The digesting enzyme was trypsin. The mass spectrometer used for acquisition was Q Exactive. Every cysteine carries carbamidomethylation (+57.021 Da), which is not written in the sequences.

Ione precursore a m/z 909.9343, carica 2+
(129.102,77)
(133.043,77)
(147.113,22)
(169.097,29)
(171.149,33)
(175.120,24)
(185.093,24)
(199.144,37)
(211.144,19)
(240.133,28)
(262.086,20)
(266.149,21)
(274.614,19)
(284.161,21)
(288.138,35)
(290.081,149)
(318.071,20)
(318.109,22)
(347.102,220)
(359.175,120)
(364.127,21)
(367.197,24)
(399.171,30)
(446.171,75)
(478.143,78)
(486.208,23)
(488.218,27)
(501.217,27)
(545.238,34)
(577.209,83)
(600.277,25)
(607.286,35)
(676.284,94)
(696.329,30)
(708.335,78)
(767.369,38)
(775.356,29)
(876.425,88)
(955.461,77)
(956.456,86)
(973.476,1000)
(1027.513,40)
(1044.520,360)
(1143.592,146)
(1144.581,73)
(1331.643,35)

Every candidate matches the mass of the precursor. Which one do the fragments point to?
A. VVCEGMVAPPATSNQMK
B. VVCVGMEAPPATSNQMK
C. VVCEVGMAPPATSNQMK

Result: A, VVCEGMVAPPATSNQMK. b and y ions that find a matching peak: 13 for A, 9 for B and 11 for C.

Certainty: 0.99
Interpreted peaks: 147.11 y1 +K, 607.29 y5, 708.34 y6 +T, 876.43 y8 +PA, 973.48 y9 +P, 1044.52 y10 +A, 1143.59 y11 +V, 1331.64 y13 +GM, 199.14 b2 +VV, 359.18 b3 +C, 488.22 b4 +E, 545.24 b5 +G, 676.28 b6 +M, 129.10 y1-H2O, 955.46 y9-H2O, 956.46 y9-NH3, 171.15 a2, 169.10 internal AP, 262.09 internal CE-CO, 266.15 internal APP, 288.14 internal GMV, 290.08 internal CE, 318.11 internal EGM, 347.10 internal CEG, 367.20 internal PPAT, 446.17 internal VCEG, 478.14 internal CEGM, 133.04 C(cam) immonium